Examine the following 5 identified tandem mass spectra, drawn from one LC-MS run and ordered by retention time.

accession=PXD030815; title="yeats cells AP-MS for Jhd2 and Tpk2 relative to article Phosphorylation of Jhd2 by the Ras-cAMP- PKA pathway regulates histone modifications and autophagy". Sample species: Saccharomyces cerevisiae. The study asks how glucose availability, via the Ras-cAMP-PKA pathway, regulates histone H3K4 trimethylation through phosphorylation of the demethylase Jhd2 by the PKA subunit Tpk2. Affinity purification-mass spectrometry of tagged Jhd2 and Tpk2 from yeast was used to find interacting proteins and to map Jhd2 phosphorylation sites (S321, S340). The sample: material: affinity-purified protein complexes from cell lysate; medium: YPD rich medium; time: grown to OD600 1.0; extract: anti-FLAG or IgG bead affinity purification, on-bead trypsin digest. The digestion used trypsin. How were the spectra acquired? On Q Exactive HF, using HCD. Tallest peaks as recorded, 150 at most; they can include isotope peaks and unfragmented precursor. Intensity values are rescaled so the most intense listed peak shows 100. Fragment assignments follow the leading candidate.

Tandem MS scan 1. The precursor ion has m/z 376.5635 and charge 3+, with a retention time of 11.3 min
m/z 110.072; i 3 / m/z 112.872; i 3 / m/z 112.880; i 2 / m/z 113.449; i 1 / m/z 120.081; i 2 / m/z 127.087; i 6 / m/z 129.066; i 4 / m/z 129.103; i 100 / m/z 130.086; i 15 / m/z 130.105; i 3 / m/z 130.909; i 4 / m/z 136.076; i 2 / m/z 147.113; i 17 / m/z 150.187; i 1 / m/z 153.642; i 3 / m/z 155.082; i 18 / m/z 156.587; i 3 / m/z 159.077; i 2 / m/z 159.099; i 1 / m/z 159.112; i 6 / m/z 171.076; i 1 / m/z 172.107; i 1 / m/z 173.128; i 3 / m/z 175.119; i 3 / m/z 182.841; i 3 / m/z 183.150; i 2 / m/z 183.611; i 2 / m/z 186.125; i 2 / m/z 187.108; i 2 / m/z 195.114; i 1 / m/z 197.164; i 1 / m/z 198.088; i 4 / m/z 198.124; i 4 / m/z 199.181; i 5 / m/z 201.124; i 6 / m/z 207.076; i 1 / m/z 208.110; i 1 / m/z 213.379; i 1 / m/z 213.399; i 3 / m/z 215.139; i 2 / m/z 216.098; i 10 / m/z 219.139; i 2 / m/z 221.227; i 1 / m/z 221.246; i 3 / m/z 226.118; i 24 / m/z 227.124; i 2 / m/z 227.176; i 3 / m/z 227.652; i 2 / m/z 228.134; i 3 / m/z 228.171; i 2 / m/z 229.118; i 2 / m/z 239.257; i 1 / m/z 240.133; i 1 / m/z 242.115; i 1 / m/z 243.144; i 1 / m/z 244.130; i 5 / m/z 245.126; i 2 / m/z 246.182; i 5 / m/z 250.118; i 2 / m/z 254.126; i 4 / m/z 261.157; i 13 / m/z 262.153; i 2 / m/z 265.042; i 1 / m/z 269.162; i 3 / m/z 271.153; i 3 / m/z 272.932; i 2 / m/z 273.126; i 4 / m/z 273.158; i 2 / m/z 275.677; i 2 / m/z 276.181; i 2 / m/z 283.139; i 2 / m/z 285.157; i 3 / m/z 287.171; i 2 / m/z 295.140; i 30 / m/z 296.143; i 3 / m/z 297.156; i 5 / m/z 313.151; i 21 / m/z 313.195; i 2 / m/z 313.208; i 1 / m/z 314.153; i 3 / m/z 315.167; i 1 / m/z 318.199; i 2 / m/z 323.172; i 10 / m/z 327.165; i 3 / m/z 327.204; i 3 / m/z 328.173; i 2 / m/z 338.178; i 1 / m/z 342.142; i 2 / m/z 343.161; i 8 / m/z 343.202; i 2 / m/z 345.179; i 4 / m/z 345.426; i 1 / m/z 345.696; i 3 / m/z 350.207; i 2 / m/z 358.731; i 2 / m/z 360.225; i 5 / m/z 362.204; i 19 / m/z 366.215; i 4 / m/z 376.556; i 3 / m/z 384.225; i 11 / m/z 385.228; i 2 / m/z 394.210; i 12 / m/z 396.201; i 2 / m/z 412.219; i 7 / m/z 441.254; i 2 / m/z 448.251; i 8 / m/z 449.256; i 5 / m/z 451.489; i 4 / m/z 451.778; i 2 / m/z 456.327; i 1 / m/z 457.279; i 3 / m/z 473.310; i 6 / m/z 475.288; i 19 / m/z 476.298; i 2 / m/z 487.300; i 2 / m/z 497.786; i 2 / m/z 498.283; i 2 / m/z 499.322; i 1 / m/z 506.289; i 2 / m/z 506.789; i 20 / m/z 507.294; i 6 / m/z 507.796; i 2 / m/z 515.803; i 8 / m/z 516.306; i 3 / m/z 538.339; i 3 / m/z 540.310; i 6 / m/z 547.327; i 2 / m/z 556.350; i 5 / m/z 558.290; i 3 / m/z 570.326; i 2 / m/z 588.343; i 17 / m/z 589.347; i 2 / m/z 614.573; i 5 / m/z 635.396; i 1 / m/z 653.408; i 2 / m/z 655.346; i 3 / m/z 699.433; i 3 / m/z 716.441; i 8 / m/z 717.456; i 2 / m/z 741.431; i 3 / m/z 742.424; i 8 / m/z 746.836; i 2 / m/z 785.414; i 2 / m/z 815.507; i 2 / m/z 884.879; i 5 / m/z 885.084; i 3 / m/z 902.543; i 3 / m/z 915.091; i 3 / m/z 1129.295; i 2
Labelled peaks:
147.113 y1 +K
261.157 y2 +N
362.204 y3 +T
475.288 y4 +L
228.134 b2 +QV
540.310 b5 +AQL
653.408 b6 +L
129.103 y1-H2O
130.086 y1-NH3
243.144 y2-H2O
244.130 y2-NH3
345.179 y3-NH3
457.279 y4-H2O
635.396 b6-H2O
130.105 y1-H2O M+1
Peptide: QVAQLLLTNK
Certainty: confident
Elemental formula: C50H90N14O15 | Precursor mass error: -2.1 ppm | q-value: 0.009 | Taxon: Saccharomyces cerevisiae

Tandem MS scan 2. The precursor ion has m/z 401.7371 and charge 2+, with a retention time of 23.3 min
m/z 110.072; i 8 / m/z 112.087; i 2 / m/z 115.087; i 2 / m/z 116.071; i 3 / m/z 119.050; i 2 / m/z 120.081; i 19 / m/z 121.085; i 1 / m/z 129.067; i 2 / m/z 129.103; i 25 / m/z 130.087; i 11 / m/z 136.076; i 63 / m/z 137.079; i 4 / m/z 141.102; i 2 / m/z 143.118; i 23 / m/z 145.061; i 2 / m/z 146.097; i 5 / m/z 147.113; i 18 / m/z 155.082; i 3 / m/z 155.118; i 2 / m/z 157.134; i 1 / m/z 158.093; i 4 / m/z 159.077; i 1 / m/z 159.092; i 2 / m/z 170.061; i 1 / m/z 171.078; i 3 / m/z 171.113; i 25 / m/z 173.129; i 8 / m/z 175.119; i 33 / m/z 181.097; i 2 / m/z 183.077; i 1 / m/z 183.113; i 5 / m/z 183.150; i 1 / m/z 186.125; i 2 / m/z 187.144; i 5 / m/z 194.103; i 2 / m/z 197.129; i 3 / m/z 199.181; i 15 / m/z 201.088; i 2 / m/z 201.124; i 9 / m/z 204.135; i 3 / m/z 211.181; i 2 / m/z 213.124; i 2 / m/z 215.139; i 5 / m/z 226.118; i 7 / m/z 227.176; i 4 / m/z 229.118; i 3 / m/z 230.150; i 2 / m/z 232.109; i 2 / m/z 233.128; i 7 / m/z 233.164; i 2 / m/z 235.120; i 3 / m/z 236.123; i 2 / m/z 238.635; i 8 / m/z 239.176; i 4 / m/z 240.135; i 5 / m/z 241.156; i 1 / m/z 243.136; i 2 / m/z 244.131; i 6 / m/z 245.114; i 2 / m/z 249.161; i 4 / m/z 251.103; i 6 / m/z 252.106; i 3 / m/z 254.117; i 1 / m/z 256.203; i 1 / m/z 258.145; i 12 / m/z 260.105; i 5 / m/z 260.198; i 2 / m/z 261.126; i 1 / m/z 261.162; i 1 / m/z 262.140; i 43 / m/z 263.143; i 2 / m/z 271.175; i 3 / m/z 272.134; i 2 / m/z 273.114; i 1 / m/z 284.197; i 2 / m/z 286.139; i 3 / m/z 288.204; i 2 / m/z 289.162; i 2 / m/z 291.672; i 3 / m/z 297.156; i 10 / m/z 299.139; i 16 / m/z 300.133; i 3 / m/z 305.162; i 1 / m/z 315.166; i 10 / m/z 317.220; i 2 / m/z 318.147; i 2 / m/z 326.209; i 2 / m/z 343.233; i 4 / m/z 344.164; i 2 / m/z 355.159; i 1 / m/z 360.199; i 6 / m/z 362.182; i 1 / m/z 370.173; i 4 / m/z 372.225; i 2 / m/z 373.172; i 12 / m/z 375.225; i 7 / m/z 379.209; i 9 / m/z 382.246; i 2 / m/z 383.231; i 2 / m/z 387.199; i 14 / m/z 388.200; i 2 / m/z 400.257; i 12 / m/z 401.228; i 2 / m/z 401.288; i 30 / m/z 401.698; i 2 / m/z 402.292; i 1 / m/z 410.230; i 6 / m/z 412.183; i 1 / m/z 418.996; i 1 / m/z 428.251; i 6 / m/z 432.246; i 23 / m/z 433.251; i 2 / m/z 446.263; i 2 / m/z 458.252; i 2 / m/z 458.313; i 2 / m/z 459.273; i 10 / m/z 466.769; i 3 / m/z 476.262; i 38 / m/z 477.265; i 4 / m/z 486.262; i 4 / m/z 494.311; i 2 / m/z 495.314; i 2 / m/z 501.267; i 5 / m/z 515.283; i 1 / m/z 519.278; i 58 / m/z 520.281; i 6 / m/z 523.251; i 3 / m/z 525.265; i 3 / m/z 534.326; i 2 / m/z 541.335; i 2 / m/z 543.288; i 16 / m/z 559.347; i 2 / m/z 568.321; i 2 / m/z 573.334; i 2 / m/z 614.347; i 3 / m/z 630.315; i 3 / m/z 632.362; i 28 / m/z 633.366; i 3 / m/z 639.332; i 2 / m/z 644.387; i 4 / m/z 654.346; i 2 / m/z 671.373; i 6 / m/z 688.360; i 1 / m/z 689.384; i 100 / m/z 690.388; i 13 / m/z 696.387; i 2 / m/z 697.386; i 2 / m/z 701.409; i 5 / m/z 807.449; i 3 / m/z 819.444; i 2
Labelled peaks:
147.113 y1 +K
262.140 y2 +D
375.225 y3 +I
432.246 y4 +G
519.278 y5 +S
632.362 y6 +L
689.384 y7 +G
171.113 b2 +LG
284.197 b3 +L
428.251 b5 +SG
541.335 b6 +I
129.103 y1-H2O
130.087 y1-NH3
244.131 y2-H2O
245.114 y2-NH3
501.267 y5-H2O
614.347 y6-H2O
671.373 y7-H2O
143.118 a2
256.203 a3
400.257 a5
145.061 int(SG)
173.129 int(LS-CO)
183.113 int(LS-H2O)
201.124 int(LS)
229.118 int(ID)
240.135 int(GLS-H2O)
258.145 int(GLS)
286.139 int(GID)
315.166 int(GLSG)
373.172 int(SGID)
263.143 y2 M+1
433.251 y4 M+1
520.281 y5 M+1
633.366 y6 M+1
690.388 y7 M+1
Peptide: LGLSGIDK
Certainty: confident
Elemental formula: C35H63N9O12 | Precursor mass error: +0.0 ppm | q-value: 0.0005 | Taxon: Saccharomyces cerevisiae

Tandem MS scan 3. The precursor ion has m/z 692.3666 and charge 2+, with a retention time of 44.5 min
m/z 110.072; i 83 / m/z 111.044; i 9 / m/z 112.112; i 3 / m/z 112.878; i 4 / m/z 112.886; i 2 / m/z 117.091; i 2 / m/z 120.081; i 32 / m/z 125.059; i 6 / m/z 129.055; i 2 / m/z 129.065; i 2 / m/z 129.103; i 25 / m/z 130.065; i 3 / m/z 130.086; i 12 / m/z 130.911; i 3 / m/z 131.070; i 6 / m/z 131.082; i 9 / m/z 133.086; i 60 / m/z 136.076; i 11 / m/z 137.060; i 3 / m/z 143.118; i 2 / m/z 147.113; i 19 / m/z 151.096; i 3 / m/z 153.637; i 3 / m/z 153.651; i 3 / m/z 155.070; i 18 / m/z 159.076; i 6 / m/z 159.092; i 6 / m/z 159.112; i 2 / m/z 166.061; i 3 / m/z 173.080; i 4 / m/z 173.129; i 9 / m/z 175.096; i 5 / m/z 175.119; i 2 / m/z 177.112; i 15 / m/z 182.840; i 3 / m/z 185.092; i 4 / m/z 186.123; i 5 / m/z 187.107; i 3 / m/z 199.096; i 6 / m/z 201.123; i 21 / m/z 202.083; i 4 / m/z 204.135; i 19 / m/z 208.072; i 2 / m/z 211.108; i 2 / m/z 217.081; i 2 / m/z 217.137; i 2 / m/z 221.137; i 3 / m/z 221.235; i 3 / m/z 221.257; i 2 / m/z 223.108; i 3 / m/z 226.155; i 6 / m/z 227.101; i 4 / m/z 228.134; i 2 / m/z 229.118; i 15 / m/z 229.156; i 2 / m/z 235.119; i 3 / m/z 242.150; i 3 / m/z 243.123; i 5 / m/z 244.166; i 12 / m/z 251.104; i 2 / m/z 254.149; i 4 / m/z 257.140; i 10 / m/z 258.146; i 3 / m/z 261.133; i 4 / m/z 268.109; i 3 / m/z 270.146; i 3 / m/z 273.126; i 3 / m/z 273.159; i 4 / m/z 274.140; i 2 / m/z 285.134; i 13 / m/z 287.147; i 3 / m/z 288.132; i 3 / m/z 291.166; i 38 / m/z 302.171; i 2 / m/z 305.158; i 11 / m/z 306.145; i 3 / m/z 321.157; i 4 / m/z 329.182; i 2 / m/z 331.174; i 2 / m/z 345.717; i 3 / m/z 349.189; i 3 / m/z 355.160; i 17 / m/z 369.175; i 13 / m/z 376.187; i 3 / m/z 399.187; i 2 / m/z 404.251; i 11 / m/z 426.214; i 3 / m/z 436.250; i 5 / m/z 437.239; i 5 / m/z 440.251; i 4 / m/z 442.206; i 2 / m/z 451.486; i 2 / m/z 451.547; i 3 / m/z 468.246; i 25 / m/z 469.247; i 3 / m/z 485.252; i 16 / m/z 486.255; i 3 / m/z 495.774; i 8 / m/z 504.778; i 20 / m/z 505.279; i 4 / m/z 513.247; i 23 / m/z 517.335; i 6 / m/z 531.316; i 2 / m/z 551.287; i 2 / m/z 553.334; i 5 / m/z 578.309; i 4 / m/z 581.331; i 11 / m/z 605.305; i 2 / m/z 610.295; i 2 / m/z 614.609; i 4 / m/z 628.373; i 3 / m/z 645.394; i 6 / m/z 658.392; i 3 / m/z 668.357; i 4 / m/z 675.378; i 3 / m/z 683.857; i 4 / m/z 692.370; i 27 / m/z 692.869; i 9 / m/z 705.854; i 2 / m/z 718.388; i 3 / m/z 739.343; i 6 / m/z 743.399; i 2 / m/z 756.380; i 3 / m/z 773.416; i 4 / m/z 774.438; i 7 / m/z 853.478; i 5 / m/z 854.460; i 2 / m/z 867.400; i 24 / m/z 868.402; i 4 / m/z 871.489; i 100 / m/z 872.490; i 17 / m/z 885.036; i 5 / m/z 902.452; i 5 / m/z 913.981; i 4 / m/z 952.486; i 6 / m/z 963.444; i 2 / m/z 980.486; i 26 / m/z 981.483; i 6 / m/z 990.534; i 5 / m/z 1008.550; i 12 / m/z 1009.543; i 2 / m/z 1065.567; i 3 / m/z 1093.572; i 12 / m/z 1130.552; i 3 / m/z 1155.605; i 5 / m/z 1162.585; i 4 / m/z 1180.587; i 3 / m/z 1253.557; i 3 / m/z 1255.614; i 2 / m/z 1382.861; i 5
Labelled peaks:
147.113 y1 +K
204.135 y2 +G
291.166 y3 +S
404.251 y4 +I
517.335 y5 +L
645.394 y6 +Q
774.438 y7 +E
871.489 y8 +P
436.250 y8++
1008.550 y9 +H
504.778 y9++
578.309 y10++ +F
229.118 b2 +DL
376.187 b3 +F
513.247 b4 +H
610.295 b5 +P
739.343 b6 +E
867.400 b7 +Q
980.486 b8 +L
1093.572 b9 +I
129.103 y1-H2O
130.086 y1-NH3
186.123 y2-H2O
187.107 y2-NH3
273.159 y3-H2O
274.140 y3-NH3
628.373 y6-NH3
853.478 y8-H2O
854.460 y8-NH3
990.534 y9-H2O
495.774 y9-H2O++
211.108 b2-H2O
1162.585 b10-H2O
201.123 a2
485.252 a4
952.486 a8
683.857 precursor-NH3++
692.370 precursor++
227.101 int(PE)
235.119 int(HP)
242.150 int(QL)
257.140 int(FH-CO)
258.146 int(ISG)
285.134 int(FH)
355.160 int(PEQ)
468.246 int(PEQL)
581.331 int(PEQLI)
110.072 H immonium
120.081 F immonium
469.247 int(PEQL) M+1
486.255 a4 M+1
505.279 y9++ M+1
692.869 precursor++ M+1
868.402 b7 M+1
872.490 y8 M+1
981.483 b8 M+1
Peptide: DLFHPEQLISGK
Certainty: confident
Elemental formula: C63H98N16O19 | Precursor mass error: -0.6 ppm | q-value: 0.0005 | Taxon: Saccharomyces cerevisiae

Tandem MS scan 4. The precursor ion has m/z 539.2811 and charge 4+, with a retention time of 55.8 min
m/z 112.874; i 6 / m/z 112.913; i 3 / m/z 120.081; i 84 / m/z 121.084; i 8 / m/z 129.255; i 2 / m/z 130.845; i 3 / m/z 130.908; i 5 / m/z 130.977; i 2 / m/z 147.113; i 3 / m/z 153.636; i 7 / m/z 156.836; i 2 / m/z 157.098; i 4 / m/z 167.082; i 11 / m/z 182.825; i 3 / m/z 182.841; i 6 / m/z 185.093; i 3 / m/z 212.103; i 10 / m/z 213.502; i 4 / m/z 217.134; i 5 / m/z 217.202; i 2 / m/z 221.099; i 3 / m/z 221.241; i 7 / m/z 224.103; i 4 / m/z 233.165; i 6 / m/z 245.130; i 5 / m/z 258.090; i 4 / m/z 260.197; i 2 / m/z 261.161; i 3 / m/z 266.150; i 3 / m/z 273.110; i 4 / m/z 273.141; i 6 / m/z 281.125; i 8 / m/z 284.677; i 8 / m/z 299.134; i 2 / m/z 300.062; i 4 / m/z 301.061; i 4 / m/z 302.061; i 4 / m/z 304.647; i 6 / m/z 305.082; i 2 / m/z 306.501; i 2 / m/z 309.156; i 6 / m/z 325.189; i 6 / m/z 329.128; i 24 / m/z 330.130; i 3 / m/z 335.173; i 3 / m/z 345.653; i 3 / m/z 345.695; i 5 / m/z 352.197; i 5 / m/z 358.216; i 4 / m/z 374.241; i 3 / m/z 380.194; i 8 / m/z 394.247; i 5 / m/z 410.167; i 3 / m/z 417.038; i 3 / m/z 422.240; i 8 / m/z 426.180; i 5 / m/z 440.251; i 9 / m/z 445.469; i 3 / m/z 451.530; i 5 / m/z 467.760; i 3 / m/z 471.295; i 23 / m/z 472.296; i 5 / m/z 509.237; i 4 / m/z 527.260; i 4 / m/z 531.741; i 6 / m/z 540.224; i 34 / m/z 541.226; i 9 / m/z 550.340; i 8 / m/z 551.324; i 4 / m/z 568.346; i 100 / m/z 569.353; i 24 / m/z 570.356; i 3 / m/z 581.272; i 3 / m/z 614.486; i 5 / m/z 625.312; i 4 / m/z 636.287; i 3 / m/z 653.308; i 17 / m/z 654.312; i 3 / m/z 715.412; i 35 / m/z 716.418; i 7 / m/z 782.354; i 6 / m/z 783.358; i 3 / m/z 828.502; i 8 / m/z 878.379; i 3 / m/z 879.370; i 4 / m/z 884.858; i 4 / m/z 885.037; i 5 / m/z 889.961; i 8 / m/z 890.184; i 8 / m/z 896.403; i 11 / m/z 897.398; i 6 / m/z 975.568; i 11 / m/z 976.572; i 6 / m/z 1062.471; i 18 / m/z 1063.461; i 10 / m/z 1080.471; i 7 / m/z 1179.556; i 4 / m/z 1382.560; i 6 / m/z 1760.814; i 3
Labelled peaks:
147.113 y1 +K
260.197 y2 +I
374.241 y3 +N
471.295 y4 +P
568.346 y5 +P
284.677 y5++
715.412 y6 +F
358.216 y6++
828.502 y7 +I
975.568 y8 +F
258.090 b2 +C(+57.02)P
329.128 b3 +A
426.180 b4 +P
653.308 b6 +NL
782.354 b7 +E
896.403 b9 +GG
1080.471 b11 +PS
1179.556 b12 +V
551.324 y5-NH3
636.287 b6-NH3
878.379 b9-H2O
879.370 b9-NH3
1062.471 b11-H2O
1063.461 b11-NH3
625.312 a6
157.098 int(PS-CO)
167.082 int(PS-H2O)
185.093 int(PS)
212.103 int(PN)
217.134 int(FP-CO)
233.165 int(FI-CO)
245.130 int(FP)
261.161 int(FI)
266.150 int(PAP)
299.134 int(GGPS)
309.156 int(PPN)
325.189 int(PNL)
380.194 int(PAPN)
422.240 int(PPNI)
120.081 F immonium
121.084 F immonium M+1
330.130 b3 M+1
472.296 y4 M+1
569.353 y5 M+1
570.356 y5 M+2
654.312 b6 M+1
716.418 y6 M+1
783.358 b7 M+1
976.572 y8 M+1
Peptide: C(+57.02)PAPNLEGGPSVFIFPPNIK
Certainty: confident
Elemental formula: C100H152N24O27S | Precursor mass error: -1.2 ppm | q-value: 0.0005

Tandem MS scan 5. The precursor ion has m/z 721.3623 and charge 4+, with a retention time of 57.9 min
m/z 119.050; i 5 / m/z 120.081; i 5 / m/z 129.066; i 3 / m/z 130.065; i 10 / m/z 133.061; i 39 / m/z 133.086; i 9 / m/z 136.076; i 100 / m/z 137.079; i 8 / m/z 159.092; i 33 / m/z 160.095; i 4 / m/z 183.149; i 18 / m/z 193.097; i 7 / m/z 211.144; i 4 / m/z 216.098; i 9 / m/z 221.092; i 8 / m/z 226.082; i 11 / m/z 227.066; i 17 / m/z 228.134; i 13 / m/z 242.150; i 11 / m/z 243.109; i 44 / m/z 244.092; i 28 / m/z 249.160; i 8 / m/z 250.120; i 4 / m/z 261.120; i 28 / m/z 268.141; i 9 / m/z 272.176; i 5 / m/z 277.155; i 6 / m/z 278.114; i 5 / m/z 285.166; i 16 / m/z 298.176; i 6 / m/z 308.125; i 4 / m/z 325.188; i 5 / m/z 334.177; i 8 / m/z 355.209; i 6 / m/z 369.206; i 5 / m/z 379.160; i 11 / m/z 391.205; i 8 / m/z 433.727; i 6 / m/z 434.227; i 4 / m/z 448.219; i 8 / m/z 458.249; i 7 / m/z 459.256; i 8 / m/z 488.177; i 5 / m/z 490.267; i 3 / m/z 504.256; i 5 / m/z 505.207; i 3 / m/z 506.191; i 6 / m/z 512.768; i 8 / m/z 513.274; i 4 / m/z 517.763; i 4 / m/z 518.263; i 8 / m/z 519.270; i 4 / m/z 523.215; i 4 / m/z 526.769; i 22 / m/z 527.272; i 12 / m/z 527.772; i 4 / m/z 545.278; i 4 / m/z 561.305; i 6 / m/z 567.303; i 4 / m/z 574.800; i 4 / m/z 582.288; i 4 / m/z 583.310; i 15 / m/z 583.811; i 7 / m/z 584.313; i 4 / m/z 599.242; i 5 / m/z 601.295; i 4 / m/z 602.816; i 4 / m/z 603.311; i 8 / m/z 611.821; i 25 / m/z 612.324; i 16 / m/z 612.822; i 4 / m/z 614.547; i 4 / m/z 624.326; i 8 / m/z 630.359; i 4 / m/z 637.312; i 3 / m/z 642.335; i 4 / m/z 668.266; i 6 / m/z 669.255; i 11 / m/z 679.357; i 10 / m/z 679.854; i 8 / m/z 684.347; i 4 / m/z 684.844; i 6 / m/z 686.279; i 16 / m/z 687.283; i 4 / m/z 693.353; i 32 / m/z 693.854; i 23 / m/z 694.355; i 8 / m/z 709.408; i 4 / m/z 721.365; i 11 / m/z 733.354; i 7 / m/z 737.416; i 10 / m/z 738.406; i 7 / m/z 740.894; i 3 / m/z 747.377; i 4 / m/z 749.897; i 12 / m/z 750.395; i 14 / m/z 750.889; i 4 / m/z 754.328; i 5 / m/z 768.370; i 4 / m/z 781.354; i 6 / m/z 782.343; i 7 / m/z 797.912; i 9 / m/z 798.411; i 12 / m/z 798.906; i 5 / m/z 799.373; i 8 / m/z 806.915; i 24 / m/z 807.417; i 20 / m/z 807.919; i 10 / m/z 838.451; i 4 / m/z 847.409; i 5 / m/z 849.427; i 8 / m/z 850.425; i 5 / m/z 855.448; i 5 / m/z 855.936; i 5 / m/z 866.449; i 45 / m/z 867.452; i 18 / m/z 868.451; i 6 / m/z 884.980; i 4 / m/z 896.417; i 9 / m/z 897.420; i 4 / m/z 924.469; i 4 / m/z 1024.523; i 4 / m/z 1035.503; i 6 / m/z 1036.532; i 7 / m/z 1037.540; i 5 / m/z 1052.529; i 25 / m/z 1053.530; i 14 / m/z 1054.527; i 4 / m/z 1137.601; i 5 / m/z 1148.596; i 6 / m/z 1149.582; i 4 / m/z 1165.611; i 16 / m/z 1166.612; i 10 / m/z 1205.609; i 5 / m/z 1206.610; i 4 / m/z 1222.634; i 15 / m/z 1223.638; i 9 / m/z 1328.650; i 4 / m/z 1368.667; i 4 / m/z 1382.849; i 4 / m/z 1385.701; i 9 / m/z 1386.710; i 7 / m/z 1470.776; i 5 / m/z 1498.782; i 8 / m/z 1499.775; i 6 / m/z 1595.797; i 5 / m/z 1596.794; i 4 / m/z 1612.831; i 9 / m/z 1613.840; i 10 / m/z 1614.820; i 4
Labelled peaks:
285.166 b2 +QR
567.303 b5 +PGQ
624.326 b6 +G
737.416 b7 +L
369.206 b7++
866.449 b8 +E
433.727 b8++
1052.529 b9 +W
526.769 b9++
1165.611 b10 +I
583.310 b10++
1222.634 b11 +G
611.821 b11++
1385.701 b12 +Y
693.353 b12++
1498.782 b13 +I
749.897 b13++
1612.831 b14 +N
806.915 b14++
855.448 b15++ +P
1368.667 b24++
268.141 b2-NH3
849.427 b8-NH3
1035.503 b9-NH3
517.763 b9-H2O++
1148.596 b10-NH3
574.800 b10-NH3++
1205.609 b11-NH3
602.816 b11-H2O++
603.311 b11-NH3++
684.347 b12-H2O++
684.844 b12-NH3++
740.894 b13-H2O++
1595.797 b14-NH3
797.912 b14-H2O++
798.411 b14-NH3++
709.408 a7
838.451 a8
721.365 precursor++++
193.097 int(GY-CO)
216.098 int(NE-CO)
221.092 int(GY)
226.082 int(NE-H2O)
228.134 int(IN)
243.109 int(GQG)
244.092 int(NE)
249.160 int(YI-CO)
250.120 int(YN-CO)
277.155 int(YI)
278.114 int(YN)
325.188 int(INP)
334.177 int(IGY)
448.219 int(GYIN)
582.288 int(PGQGLE)
136.076 Y immonium
159.092 W immonium
137.079 Y immonium M+1
160.095 W immonium M+1
434.227 b8++ M+1
527.272 b9++ M+1
527.772 b9++ M+2
583.811 b10++ M+1
584.313 b10++ M+2
612.324 b11++ M+1
612.822 b11++ M+2
693.854 b12++ M+1
694.355 b12++ M+2
750.395 b13++ M+1
798.906 b14-NH3++ M+1
807.417 b14++ M+1
807.919 b14++ M+2
850.425 b8-NH3 M+1
867.452 b8 M+1
868.451 b8 M+2
1053.530 b9 M+1
1054.527 b9 M+2
1166.612 b10 M+1
1206.610 b11-NH3 M+1
1223.638 b11 M+1
1386.710 b12 M+1
1499.775 b13 M+1
1596.794 b14-NH3 M+1
1613.840 b14 M+1
Peptide: QRPGQGLEWIGYINPGNGYTKYNEK
Certainty: confident
Elemental formula: C130H192N36O39 | Precursor mass error: +1.9 ppm | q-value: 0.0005